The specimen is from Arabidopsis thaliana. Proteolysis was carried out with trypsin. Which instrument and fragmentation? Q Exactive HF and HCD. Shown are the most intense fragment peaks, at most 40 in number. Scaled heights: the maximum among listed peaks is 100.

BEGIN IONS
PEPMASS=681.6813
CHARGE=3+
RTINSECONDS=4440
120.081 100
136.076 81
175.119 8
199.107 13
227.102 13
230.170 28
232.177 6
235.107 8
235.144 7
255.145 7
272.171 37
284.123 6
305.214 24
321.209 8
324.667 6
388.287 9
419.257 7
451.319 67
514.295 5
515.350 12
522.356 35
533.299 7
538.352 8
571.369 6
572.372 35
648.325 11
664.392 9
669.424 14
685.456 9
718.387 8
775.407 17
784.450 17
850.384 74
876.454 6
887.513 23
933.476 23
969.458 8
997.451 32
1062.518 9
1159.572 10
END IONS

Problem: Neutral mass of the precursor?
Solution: Take the m/z, subtract 1.00728, multiply what remains by 3, and you get 2042.022 Da.

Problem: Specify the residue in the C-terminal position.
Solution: Lysine, symbol K.

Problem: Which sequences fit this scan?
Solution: [+304.2071]-NNDSDFYVDFAK[+304.2071]
Confidence: 99%

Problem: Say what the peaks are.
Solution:
120.08,F immonium
136.08,Y immonium
305.21,whole tag
419.26,b1
451.32,y1
522.36,y2
533.30,b2
648.33,b3
669.42,y3
784.45,y4
850.38,b5
969.46,a6
997.45,b6

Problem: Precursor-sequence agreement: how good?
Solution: Theoretical m/z = 681.6820, thus error = -1.0 ppm.

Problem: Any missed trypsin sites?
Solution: Missed cleavages: none.

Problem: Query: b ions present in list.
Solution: b1, b2, b3, b5 and b6.